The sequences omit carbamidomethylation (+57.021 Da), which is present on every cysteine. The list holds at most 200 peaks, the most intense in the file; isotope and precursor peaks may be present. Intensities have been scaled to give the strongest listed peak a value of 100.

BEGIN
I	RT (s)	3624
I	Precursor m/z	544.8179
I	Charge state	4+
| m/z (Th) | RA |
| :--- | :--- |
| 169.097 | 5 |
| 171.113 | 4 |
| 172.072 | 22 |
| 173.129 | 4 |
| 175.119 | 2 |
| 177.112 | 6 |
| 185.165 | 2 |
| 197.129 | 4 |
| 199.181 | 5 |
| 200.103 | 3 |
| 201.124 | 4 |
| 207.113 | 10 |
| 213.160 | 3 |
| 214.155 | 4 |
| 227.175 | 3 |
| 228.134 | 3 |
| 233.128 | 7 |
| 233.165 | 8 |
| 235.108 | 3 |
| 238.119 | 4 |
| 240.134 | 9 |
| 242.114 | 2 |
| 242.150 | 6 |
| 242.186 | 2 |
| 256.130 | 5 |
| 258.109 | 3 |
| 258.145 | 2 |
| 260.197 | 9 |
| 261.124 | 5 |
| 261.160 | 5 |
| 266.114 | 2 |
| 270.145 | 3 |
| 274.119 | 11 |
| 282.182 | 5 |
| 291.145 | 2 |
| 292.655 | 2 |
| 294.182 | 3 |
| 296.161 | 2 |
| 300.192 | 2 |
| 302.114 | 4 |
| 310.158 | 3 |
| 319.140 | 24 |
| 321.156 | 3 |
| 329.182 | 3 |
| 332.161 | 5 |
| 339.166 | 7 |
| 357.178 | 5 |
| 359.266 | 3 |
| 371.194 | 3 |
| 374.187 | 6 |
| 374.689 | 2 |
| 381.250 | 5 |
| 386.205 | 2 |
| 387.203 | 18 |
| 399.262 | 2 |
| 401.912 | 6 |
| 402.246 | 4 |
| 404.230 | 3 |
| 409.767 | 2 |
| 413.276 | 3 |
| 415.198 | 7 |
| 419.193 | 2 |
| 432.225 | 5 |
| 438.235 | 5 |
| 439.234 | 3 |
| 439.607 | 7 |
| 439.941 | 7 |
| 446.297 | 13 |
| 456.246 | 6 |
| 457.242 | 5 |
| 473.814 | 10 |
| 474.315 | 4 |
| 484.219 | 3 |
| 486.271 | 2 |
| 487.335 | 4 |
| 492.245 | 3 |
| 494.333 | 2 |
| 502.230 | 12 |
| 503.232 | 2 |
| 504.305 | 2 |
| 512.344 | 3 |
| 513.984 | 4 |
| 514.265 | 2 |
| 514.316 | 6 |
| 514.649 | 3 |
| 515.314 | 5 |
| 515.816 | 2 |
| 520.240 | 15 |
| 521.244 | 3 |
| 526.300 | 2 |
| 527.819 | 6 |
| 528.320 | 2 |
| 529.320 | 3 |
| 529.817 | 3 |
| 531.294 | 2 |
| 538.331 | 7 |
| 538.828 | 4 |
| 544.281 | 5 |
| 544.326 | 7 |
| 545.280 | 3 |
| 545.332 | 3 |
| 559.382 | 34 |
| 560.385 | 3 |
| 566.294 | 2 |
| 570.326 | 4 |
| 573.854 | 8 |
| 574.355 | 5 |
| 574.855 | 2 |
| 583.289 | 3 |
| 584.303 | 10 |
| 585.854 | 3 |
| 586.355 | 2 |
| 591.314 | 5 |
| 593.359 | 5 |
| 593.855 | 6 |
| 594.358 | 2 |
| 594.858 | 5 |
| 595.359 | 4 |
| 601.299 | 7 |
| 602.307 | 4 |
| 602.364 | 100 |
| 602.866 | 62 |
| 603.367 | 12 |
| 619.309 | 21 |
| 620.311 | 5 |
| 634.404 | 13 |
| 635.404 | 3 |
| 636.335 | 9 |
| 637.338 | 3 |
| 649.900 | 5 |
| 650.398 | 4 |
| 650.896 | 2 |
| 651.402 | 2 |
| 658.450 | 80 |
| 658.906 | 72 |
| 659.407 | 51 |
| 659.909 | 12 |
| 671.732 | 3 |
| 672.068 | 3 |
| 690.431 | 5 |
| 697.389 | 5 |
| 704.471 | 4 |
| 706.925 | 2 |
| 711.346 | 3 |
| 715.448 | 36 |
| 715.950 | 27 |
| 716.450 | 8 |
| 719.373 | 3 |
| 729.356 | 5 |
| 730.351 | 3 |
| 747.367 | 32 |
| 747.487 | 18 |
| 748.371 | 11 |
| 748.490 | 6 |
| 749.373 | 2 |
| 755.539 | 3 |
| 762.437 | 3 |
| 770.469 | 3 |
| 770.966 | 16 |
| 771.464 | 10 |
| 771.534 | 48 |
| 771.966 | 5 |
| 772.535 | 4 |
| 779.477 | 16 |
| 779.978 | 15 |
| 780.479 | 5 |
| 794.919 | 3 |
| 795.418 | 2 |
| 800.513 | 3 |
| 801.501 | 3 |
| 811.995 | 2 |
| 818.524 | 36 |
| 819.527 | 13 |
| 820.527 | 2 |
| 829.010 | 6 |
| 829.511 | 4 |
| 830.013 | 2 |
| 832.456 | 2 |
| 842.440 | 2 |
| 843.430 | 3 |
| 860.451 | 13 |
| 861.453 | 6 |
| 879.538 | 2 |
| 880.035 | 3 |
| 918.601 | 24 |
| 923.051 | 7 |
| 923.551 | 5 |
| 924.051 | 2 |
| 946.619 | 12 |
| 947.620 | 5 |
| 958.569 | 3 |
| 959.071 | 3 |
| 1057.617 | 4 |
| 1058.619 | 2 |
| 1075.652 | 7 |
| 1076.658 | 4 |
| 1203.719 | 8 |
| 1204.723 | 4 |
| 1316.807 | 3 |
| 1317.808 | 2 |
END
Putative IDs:
1) YPASTVQILGAEKALFRALK - near certain
Modified residues: none
Molecular formula: C101H166N26O27
Precursor mass error: +0.4 ppm
Share of listed intensity explained: 64%
Backbone bonds with an ion: 17 of 19
Protein: Nucleolar protein 56 (Nop56, Q8IGT5)
Residues: 322-341
Protein's organism: Drosophila melanogaster
Neutral mass: 2175.242 Da
Residues the ladder does not order: R17-A18, L19-K20
Peak assignments:
* 260.197 = y2+
* 487.335 = y4+
* 634.404 = y5+
* 747.487 = y6+
* 818.524 = y7+
* 409.767 = y7++
* 946.619 = y8+
* 473.814 = y8++
* 538.331 = y9++
* 573.854 = y10++
* 1203.719 = y11+
* 602.364 = y11++
* 401.912 = y11+++
* 1316.807 = y12+
* 658.906 = y12++
* 439.607 = y12+++
* 715.448 = y13++
* 779.477 = y14++
* 829.010 = y15++
* 879.538 = y16++
* 923.051 = y17++
* 958.569 = y18++
* 671.732 = y19+++
* 261.124 = b2+
* 332.161 = b3+
* 419.193 = b4+
* 520.240 = b5+
* 619.309 = b6+
* 747.367 = b7+
* 860.451 = b8+
* 242.186 = y2-H2O+
* 801.501 = y7-NH3+
* 593.359 = y11-H2O++
* 593.855 = y11-NH3++
* 649.900 = y12-H2O++
* 770.469 = y14-H2O++
* 770.966 = y14-NH3++
* 502.230 = b5-H2O+
* 601.299 = b6-H2O+
* 729.356 = b7-H2O+
* 842.440 = b8-H2O+
* 843.430 = b8-NH3+
* 233.128 = a2+
* 492.245 = a5+
* 591.314 = a6+
* 719.373 = a7+
* 832.456 = a8+
* 169.097 = int(PA)
* 171.113 = int(LG)
* 173.129 = int(TV-CO)
* 199.181 = int(IL-CO)
* 201.124 = int(TV)
* 214.155 = int(QI-CO)
* 227.175 = int(IL)
* 228.134 = int(VQ)
* 233.165 = int(LF-CO)
* 238.119 = int(PAS-H2O)
* 240.134 = int(EK-H2O)
* 242.150 = int(QI)
* 256.130 = int(PAS)
* 258.109 = int(GAE)
* 258.145 = int(EK)
* 261.160 = int(LF)
* 329.182 = int(TVQ)
* 357.178 = int(PAST)
* 371.194 = int(LGAE)
* 386.205 = int(GAEK)
* 456.246 = int(PASTV)
* 584.303 = int(PASTVQ)
* 402.246 = y11+++ iso1
* 439.941 = y12+++ iso1
* 474.315 = y8++ iso1
* 503.232 = b5-H2O+ iso1
* 521.244 = b5+ iso1
* 538.828 = y9++ iso1
* 574.355 = y10++ iso1
* 574.855 = y10++ iso2
* 594.358 = y11-NH3++ iso1
* 602.307 = b6-H2O+ iso1
* 602.866 = y11++ iso1
* 603.367 = y11++ iso2
* 620.311 = b6+ iso1
* 635.404 = y5+ iso1
* 650.398 = y12-H2O++ iso1
* 650.896 = y12-H2O++ iso2
* 651.402 = y12-H2O++ iso3
* 659.407 = y12++ iso1
* 659.909 = y12++ iso2
* 672.068 = y19+++ iso1
* 715.950 = y13++ iso1
* 716.450 = y13++ iso2
* 748.371 = b7+ iso1
* 748.490 = y6+ iso1
* 749.373 = b7+ iso2
* 771.464 = y14-NH3++ iso1
* 771.966 = y14-NH3++ iso2
* 779.978 = y14++ iso1
* 780.479 = y14++ iso2
* 819.527 = y7+ iso1
* 820.527 = y7+ iso2
* 829.511 = y15++ iso1
* 830.013 = y15++ iso2
* 861.453 = b8+ iso1
* 880.035 = y16++ iso1
* 923.551 = y17++ iso1
* 924.051 = y17++ iso2
* 947.620 = y8+ iso1
* 959.071 = y18++ iso1
* 1204.723 = y11+ iso1
* 1317.808 = y12+ iso1
Probable second peptide in the scan: GNFLVLSVLK/2 at m/z 545.34, with b2+ 172.072, b3+ 319.140, y3+ 359.266, b4+ 432.225, y4+ 446.297, b5+ 531.294, y5+ 559.382, y6+ 658.450, y7+ 771.534, y8+ 918.601

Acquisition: The sample under study is from Drosophila melanogaster. Protein digestion was performed with trypsin. Instrument and fragmentation method: Orbitrap Eclipse, HCD.